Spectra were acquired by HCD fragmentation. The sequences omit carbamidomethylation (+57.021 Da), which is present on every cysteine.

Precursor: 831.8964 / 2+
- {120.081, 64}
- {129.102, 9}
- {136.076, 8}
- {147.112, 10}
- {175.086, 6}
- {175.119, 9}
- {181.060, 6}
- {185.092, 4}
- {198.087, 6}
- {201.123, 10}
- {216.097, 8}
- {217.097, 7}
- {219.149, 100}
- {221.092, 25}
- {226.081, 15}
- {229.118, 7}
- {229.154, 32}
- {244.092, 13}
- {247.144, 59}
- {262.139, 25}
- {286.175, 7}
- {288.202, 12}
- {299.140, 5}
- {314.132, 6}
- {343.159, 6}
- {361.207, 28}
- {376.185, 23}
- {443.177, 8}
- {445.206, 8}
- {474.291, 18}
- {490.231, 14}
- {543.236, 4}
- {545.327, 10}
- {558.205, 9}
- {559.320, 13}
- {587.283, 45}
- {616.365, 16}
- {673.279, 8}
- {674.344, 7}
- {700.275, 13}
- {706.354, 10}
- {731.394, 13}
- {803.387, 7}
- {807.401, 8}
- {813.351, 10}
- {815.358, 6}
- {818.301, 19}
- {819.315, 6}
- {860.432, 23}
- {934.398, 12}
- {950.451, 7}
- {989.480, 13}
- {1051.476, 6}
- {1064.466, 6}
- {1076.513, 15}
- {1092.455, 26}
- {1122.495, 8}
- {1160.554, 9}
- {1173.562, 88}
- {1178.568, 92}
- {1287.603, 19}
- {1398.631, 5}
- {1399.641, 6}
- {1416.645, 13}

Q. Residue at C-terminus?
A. Lysine, written K.

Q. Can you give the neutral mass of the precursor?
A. Using (m/z − 1.00728) × 2, the mass is 1661.778 Da.

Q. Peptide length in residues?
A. The peptide is 15 residues long.

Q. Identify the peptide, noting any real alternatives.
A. FVENPSEEDAAIVDK (confidence 0.99)

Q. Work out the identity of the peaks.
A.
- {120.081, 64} imm(F)
- {129.102, 9} y1-H2O
- {136.076, 8} ?
- {147.112, 10} y1
- {175.086, 6} ?
- {175.119, 9} ?
- {181.060, 6} ?
- {185.092, 4} PS internal
- {198.087, 6} ?
- {201.123, 10} VE-CO internal
- {216.097, 8} EN-CO internal
- {217.097, 7} ?
- {219.149, 100} a2
- {221.092, 25} ?
- {226.081, 15} EN-H2O internal
- {229.118, 7} VE internal
- {229.154, 32} ?
- {244.092, 13} EN internal
- {247.144, 59} b2
- {262.139, 25} y2
- {286.175, 7} ?
- {288.202, 12} ?
- {299.140, 5} ?
- {314.132, 6} PSE internal
- {343.159, 6} VEN internal
- {361.207, 28} y3
- {376.185, 23} b3
- {443.177, 8} PSEE internal
- {445.206, 8} ?
- {474.291, 18} y4
- {490.231, 14} b4
- {543.236, 4} ?
- {545.327, 10} y5
- {558.205, 9} PSEED internal
- {559.320, 13} ?
- {587.283, 45} b5
- {616.365, 16} y6
- {673.279, 8} ?
- {674.344, 7} ?
- {700.275, 13} ?
- {706.354, 10} ?
- {731.394, 13} y7
- {803.387, 7} ?
- {807.401, 8} ?
- {813.351, 10} ?
- {815.358, 6} ?
- {818.301, 19} ?
- {819.315, 6} ?
- {860.432, 23} y8
- {934.398, 12} ?
- {950.451, 7} ?
- {989.480, 13} y9
- {1051.476, 6} ?
- {1064.466, 6} ?
- {1076.513, 15} y10
- {1092.455, 26} ?
- {1122.495, 8} ?
- {1160.554, 9} ?
- {1173.562, 88} y11
- {1178.568, 92} ?
- {1287.603, 19} y12
- {1398.631, 5} y13-H2O
- {1399.641, 6} y13-H2O 13C
- {1416.645, 13} y13

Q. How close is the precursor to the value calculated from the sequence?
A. theoretical_mz=831.8965; error=-0.1 ppm.